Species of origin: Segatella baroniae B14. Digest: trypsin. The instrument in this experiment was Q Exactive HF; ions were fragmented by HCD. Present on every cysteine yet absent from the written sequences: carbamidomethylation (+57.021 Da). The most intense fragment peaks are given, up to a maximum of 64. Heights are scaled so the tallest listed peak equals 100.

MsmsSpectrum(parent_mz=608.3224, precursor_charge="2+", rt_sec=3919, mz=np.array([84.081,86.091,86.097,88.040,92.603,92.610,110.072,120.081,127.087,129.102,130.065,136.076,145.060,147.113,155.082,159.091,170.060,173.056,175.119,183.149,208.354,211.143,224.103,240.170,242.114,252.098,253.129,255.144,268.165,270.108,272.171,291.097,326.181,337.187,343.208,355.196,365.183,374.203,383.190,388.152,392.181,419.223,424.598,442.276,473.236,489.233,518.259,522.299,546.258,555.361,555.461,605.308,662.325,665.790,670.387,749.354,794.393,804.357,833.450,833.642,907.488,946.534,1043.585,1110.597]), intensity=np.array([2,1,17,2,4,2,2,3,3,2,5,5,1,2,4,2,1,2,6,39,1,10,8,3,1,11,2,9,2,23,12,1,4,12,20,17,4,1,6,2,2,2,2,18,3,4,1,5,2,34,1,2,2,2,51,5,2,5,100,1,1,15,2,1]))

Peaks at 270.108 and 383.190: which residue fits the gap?
Difference 113.082, in line with leucine or isoleucine (L/I) (residue mass 113.084).

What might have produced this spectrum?
1. DGPIYDLVAPR (99%)

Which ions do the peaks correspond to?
{"y7": 833.45, "y6": 670.39, "int(PI-CO)": 183.15, "y5": 555.36, "b3": 270.11, "y3": 343.21, "y4": 442.28, "a4": 355.20, "imm(L/I)": 86.10, "y8": 946.53, "y2": 272.17, "b3-H2O": 252.10, "int(PI)": 211.14, "y2-NH3": 255.14, "y1": 175.12, "b4": 383.19, "imm(Y)": 136.08, "y9^2": 522.30, "int(GP)": 155.08, "int(PIYD)": 489.23, "b4-H2O": 365.18, "y3-NH3": 326.18, "int(GP-CO)": 127.09, "b5": 546.26, "int(GPI)": 268.17, "int(IYD)": 392.18, "b2": 173.06, "y9": 1043.59, "a1": 88.04, "a5": 518.26, "a3": 242.11, "a2": 145.06}

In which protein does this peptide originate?
Uncharacterized protein (PBR_0943, D8DSZ3), residues 67 to 77.

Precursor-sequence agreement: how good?
The theoretical m/z is 608.3220, which gives an error of +0.6 ppm.

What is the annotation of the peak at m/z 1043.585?
m/z 1043.585, ion y9, the last 9 residues (PIYDLVAPR), charge 1+.

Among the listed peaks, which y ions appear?
y1, y2, y3, y4, y5, y6, y7, y8 and y9.